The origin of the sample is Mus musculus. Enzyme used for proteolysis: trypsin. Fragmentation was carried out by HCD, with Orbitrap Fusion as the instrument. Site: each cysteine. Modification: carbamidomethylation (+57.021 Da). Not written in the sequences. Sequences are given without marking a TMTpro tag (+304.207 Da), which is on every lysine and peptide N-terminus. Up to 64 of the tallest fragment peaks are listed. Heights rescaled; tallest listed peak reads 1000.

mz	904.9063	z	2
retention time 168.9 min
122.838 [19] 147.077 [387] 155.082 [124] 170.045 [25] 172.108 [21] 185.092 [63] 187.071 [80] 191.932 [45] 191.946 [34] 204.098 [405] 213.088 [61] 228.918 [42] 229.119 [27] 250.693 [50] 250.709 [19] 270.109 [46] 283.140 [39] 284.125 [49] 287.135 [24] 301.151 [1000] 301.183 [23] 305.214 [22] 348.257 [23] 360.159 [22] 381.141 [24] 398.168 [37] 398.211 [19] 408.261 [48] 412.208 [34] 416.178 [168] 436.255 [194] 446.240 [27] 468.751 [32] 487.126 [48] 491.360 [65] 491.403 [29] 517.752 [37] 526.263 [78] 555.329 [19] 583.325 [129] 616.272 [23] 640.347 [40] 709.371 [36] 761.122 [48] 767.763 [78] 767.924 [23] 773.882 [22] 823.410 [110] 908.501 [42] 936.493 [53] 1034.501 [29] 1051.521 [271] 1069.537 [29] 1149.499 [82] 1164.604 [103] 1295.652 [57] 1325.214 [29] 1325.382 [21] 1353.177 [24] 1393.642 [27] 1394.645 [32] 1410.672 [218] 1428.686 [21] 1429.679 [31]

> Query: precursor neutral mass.
Taking the proton mass 1.00728 off the m/z and then multiplying by 2 gives 1807.798 Da.

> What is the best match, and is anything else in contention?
{"MFGS(ph)NLDLMDPGQ": "very high, 99%"}

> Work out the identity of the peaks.
y1 (147.08), internal PG (155.08), internal DP-CO (185.09), y2-NH3 (187.07), y2 (204.10), internal DP (213.09), internal LD (229.12), internal DPG (270.11), y3-H2O (283.14), y3-NH3 (284.13), y3 (301.15), whole tag (305.21), internal DLM (360.16), y4-H2O (398.17), a1 (408.26), y4 (416.18), b1 (436.26), a2 (555.33), b2 (583.33), b3 (640.35), b4-H3PO4 (709.37), b5-H3PO4 (823.41), b6-H3PO4 (936.49), b7-H3PO4 (1051.52), b7 (1149.50), b8-H3PO4 (1164.60), b9-H3PO4 (1295.65), b10-H3PO4 (1410.67)

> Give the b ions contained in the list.
b1, b2, b3 and b7.

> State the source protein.
cAMP-dependent protein kinase type II-alpha regulatory subunit (Prkar2a, P12367), residues 389 to 401.